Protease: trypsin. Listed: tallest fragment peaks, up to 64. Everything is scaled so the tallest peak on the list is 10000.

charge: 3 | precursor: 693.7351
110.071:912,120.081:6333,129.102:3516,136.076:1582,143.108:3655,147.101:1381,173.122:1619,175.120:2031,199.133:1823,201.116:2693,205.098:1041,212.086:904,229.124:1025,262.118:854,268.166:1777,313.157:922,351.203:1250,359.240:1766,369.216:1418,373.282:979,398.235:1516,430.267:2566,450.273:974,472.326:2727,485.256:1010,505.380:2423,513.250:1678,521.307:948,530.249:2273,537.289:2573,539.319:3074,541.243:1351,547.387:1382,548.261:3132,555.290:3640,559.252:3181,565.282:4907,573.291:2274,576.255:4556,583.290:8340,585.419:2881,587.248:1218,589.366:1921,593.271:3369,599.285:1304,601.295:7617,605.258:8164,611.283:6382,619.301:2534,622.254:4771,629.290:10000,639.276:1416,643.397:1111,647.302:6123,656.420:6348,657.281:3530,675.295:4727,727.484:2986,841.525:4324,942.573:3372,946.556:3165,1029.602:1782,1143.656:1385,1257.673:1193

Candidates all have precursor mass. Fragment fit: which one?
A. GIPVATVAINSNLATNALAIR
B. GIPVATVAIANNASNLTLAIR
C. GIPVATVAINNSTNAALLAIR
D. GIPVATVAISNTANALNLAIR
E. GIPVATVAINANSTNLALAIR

C, that is, GIPVATVAINNSTNAALLAIR. b and y ions matched: 8 for A, 6 for B, 10 for C, 6 for D and 7 for E.

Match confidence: 99%
Marked peaks: {"175.120": "y1", "268.166": "b3", "359.240": "y3", "472.326": "y4", "521.307": "b6-H2O", "539.319": "b6", "727.484": "y7", "841.525": "y8", "942.573": "y9", "1029.602": "y10", "1143.656": "y11"}